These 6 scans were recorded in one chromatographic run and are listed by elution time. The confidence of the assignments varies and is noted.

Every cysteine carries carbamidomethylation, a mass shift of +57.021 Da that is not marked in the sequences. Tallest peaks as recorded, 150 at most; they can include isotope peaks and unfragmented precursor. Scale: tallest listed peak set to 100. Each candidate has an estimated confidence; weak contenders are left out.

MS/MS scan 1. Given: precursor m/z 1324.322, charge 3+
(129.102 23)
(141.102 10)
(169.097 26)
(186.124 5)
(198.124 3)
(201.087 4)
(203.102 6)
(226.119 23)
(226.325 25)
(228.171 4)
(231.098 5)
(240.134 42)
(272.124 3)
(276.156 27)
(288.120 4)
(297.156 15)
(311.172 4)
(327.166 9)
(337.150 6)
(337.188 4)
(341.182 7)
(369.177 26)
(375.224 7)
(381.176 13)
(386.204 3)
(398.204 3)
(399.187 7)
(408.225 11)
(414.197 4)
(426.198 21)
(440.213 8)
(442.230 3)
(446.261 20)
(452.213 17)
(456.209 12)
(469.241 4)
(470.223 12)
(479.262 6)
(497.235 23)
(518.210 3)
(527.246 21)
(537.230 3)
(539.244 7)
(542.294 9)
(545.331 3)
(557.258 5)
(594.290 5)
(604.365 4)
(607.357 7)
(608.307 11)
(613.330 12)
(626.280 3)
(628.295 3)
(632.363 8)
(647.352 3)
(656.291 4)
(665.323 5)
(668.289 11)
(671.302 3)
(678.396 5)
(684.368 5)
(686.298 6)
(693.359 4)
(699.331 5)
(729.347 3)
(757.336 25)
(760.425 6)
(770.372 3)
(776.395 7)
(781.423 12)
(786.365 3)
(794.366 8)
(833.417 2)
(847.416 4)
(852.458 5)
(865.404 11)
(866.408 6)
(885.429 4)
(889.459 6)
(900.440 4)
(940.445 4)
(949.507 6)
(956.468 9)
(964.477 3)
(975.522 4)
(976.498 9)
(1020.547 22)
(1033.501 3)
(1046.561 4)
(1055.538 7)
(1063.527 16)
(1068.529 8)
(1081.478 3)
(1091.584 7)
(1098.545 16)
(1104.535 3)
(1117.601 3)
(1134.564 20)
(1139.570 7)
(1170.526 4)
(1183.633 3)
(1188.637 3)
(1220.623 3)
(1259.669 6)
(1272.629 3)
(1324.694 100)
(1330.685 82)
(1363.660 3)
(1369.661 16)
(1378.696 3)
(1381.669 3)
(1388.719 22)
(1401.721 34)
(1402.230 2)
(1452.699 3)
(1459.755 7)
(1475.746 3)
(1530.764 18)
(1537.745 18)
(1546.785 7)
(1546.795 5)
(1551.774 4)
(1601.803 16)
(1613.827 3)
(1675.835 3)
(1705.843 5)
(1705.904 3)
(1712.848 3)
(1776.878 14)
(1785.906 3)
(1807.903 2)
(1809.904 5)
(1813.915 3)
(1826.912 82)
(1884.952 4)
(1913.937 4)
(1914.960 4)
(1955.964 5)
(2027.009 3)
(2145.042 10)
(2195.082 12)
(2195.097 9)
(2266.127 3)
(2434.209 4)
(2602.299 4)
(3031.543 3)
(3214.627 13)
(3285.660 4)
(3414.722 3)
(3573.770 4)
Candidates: no confident match

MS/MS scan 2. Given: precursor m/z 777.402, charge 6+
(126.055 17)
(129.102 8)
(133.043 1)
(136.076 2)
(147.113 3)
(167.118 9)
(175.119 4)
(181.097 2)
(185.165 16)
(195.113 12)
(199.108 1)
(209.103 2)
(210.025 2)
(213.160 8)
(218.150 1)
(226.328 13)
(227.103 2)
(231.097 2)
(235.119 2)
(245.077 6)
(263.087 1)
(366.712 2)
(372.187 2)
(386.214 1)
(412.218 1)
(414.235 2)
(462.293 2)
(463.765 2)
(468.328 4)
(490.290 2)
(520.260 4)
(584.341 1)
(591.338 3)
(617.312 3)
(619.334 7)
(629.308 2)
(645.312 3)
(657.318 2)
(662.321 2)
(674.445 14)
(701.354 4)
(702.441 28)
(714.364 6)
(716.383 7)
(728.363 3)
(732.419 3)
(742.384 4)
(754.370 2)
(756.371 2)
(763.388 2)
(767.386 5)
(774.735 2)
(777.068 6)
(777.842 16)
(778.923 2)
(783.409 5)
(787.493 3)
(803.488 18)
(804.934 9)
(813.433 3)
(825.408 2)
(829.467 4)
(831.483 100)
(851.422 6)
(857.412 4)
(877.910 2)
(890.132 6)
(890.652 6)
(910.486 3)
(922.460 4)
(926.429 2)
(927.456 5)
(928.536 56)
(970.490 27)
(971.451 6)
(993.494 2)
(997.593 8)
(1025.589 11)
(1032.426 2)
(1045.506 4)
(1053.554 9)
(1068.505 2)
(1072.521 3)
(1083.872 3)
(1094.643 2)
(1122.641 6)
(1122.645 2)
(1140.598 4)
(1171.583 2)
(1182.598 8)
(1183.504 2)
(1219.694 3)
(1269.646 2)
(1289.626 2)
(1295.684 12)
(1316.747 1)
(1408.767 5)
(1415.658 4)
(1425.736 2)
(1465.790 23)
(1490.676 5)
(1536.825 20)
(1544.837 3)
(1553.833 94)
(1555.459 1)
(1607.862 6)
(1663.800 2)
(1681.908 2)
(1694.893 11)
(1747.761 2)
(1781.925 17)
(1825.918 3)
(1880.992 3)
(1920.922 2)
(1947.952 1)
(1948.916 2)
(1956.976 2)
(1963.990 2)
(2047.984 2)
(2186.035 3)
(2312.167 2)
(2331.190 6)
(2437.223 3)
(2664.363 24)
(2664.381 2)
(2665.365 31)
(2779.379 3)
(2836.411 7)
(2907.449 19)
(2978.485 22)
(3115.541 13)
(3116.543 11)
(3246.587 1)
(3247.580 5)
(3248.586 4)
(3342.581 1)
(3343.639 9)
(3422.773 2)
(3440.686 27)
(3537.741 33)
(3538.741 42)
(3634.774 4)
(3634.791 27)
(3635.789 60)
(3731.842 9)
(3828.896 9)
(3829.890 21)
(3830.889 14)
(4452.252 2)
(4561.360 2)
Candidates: no peptide assigned
A peptide near this m/z would explain some peaks: KGVEGLIDIENPNR [z=2] - 175.12 = y1 | 386.21 = y3 | 414.24 = b4 | 584.34 = b6 | 742.38 = y6 | 857.41 = y7 | 970.49 = y8 | 1140.60 = y10 | 1269.65 = y11 | 1425.74 = y13

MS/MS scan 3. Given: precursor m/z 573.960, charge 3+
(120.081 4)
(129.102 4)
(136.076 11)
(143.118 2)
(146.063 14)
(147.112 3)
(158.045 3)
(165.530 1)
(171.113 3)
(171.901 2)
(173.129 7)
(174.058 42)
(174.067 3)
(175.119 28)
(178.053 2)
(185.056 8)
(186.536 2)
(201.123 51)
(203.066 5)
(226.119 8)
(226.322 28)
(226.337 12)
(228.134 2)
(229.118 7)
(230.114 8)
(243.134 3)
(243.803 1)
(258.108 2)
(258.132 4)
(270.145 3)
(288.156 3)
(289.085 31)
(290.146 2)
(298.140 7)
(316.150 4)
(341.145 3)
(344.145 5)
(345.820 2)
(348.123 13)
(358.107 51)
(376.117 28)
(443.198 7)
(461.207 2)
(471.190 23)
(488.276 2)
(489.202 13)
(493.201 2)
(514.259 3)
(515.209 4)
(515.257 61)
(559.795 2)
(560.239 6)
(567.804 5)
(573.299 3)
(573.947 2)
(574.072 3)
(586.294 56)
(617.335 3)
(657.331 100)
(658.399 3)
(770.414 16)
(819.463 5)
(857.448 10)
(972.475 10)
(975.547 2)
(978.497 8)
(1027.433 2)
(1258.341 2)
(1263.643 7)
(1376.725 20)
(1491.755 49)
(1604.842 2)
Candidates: none found

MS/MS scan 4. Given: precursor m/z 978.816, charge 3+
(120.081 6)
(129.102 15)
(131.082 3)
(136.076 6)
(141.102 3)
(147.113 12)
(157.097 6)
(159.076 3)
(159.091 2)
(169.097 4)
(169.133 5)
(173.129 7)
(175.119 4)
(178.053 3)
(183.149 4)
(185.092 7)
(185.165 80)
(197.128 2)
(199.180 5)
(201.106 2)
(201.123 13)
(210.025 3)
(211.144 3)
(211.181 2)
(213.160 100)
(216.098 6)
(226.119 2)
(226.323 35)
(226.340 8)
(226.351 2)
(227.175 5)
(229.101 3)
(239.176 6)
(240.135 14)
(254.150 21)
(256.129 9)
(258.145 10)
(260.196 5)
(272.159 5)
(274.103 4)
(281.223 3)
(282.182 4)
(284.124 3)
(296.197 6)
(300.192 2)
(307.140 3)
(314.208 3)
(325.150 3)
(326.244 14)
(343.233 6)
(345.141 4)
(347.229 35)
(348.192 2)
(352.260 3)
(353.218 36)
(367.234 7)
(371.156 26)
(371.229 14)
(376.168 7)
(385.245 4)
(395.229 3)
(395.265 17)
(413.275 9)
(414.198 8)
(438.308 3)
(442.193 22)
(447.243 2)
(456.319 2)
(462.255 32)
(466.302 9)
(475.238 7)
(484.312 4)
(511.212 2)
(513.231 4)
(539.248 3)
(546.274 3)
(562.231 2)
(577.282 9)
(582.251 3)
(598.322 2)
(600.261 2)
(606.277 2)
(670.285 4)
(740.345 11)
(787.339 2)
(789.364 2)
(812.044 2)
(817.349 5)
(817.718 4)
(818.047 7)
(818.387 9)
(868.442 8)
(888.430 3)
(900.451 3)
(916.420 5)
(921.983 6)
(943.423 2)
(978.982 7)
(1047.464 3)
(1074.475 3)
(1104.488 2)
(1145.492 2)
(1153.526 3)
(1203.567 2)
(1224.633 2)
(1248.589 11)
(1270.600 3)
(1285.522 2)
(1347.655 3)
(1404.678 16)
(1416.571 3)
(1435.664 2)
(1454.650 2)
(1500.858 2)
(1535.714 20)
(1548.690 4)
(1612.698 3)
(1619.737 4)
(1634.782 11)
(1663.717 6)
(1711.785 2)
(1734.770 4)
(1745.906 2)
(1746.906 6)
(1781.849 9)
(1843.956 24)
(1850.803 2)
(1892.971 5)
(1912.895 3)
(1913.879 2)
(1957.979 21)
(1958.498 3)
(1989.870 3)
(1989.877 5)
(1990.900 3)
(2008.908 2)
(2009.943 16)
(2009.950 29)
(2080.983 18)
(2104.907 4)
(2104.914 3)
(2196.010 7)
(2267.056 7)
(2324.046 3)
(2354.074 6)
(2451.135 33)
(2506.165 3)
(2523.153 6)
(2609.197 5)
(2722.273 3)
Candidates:
1. VIISAPSADAPMFVMGVNHEKYDNSLK isolated at M+1 (prob. 0.75)
Peak labels: 120.08 = imm F | 129.10 = y1-H2O | 136.08 = imm Y | 147.11 = y1 | 185.17 = a2 | 213.16 = b2 | 254.15 = int(ISA-H2O) | 256.13 = int(SAP) | 260.20 = y2 | 272.16 = int(ISA) | 274.10 = int(SAD) | 284.12 = int(DAP) | 296.20 = int(IIS-H2O) | 314.21 = int(IIS) | 326.24 = b3 | 345.14 = int(SADA) | 347.23 = y3 | 371.16 = int(PSAD) | 376.17 = int(PMF) | 385.25 = int(IISA) | 395.27 = b4-H2O | 413.28 = b4 | 442.19 = int(PSADA) | 456.32 = a5 | 466.30 = b5-H2O | 475.24 = int(PMFV) | 484.31 = b5 | 539.25 = int(PSADAP) | 606.28 = int(PMFVM)

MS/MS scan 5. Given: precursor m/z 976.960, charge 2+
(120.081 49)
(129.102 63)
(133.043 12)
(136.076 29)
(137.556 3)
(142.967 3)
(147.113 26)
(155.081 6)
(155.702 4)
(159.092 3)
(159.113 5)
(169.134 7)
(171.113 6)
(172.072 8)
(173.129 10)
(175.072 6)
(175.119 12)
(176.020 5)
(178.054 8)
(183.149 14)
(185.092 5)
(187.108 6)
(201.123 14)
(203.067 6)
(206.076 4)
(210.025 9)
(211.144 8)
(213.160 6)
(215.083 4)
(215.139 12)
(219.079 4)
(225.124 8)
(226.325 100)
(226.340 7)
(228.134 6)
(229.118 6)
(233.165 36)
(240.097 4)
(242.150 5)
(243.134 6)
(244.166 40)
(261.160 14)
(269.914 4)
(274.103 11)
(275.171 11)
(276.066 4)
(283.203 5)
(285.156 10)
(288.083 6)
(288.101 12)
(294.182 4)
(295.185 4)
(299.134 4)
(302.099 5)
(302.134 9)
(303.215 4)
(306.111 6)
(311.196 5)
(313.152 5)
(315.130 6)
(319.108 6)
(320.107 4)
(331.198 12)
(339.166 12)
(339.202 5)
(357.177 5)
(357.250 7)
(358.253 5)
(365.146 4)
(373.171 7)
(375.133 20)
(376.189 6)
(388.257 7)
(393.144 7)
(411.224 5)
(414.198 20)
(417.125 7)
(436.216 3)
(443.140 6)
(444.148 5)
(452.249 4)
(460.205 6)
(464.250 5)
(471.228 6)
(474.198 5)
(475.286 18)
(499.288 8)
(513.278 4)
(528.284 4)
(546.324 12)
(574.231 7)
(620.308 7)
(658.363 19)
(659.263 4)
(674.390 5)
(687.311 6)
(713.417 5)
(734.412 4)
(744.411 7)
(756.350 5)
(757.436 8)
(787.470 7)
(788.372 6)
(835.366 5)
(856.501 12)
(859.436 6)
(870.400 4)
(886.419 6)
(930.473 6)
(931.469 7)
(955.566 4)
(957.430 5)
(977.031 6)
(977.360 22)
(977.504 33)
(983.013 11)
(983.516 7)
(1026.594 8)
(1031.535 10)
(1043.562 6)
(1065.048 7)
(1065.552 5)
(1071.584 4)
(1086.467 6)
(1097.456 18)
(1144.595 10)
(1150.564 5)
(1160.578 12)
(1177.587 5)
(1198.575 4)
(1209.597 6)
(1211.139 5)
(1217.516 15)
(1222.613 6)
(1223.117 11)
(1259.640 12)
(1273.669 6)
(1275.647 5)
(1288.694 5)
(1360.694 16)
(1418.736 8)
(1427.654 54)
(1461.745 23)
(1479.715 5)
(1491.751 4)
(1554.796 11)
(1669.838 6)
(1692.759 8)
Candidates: unknown

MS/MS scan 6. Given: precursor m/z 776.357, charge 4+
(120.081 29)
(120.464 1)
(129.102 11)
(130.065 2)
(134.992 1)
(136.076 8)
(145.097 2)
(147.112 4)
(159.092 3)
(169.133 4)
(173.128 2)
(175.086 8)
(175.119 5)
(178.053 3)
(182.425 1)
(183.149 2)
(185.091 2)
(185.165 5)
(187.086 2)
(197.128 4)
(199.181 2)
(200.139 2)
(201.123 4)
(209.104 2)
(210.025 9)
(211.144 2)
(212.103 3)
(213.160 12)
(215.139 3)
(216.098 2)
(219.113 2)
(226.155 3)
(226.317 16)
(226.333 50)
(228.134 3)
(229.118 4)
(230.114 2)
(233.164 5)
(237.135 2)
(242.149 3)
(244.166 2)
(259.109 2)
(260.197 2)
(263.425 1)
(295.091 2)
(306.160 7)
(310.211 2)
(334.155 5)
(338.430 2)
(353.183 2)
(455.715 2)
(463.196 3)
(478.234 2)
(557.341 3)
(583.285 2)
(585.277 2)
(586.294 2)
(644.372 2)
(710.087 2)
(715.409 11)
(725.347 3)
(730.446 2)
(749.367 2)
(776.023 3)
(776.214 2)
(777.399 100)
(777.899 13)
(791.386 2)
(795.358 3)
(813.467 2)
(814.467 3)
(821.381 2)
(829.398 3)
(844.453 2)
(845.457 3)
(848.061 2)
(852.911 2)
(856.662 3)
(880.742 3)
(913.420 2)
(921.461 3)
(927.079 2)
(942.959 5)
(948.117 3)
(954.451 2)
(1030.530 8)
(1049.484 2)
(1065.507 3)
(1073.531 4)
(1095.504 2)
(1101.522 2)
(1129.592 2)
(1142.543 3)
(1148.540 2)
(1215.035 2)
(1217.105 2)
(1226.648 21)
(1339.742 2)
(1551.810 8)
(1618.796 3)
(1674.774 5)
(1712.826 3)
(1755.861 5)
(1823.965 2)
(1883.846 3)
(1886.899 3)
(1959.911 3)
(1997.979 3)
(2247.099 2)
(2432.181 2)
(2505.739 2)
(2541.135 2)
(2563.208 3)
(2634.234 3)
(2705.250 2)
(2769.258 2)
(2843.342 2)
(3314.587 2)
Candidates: unknown
A peptide near this m/z would explain some peaks: VLLPVWEAEGLGLR [z=2] - 175.12 = y1 | 213.16 = b2 | 644.37 = y6 | 715.41 = y7 | 844.45 = y8 | 1030.53 = y9 | 1226.65 = y11 | 1339.74 = y12

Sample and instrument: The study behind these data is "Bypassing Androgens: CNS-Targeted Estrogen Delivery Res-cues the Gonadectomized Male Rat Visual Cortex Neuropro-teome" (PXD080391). Sample from Rattus norvegicus. The study asks how androgen deprivation by orchiectomy changes the visual cortex proteome of male Brown Norway rats. It also tests whether brain-targeted estradiol delivery from DHED prodrug eye drops reverses these changes. The discovery comparison is intact (naive) versus orchiectomized rats, n=5 each; a second set compares orchiectomized rats given DHED or vehicle eye drops for 21 days. Digestion protease: trypsin. Spectrometer: Orbitrap Exploris 480.